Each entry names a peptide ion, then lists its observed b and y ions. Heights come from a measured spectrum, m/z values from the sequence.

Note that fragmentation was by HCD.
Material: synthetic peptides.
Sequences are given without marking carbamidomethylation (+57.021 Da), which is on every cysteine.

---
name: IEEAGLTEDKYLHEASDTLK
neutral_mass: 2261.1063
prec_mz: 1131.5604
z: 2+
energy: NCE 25
mz: [243.13, 361.24, 476.27, 563.30, 634.34, 763.38, 825.40, 900.44, 910.46, 945.98, 951.44, 958.44, 1001.97, 1010.50, 1013.53, 1058.51, 1075.02, 1086.53, 1176.59, 1249.59, 1304.68, 1362.68, 1419.71, 1499.74, 1548.75, 1628.78, 1649.80, 1819.91, 1901.88]
rel: [220, 370, 120, 140, 410, 250, 160, 500, 650, 920, 150, 220, 590, 710, 360, 1000, 300, 140, 300, 200, 460, 460, 310, 200, 270, 250, 430, 150, 270]
label: ["b2", "y3", "y4", "y5", "y6", "y7", "y14 2+", "y8", "y16 2+", "y17 2+", "b17 2+", "b9", "b18 2+", "y18 2+", "y9", "b19 2+", "y19 2+", "b10", "y10", "b11", "y11", "b12", "y12", "b13", "y13", "b14", "y14", "y16", "b17"]

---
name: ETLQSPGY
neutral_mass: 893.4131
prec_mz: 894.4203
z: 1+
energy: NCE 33
mz: [182.08, 231.10, 239.10, 336.16, 344.18, 423.19, 472.24, 559.27, 713.35]
rel: [30, 120, 100, 1000, 50, 410, 50, 100, 10]
label: ["y1", "b2", "y2", "y3", "b3", "y4", "b4", "b5", "b7"]

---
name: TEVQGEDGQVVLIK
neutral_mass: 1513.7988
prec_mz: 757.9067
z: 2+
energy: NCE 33
mz: [147.11, 231.10, 260.20, 330.17, 373.28, 458.22, 472.35, 515.25, 571.42, 593.33, 642.86, 699.48, 756.50, 871.52, 1000.57, 1043.46, 1057.59, 1185.65, 1284.72]
rel: [150, 1000, 120, 170, 170, 30, 140, 10, 60, 20, 10, 20, 110, 110, 50, 20, 360, 80, 40]
label: ["y1", "b2", "y2", "b3", "y3", "b4", "y4", "b5", "y5", "y11 2+", "y12 2+", "y6", "y7", "y8", "y9", "b10", "y10", "y11", "y12"]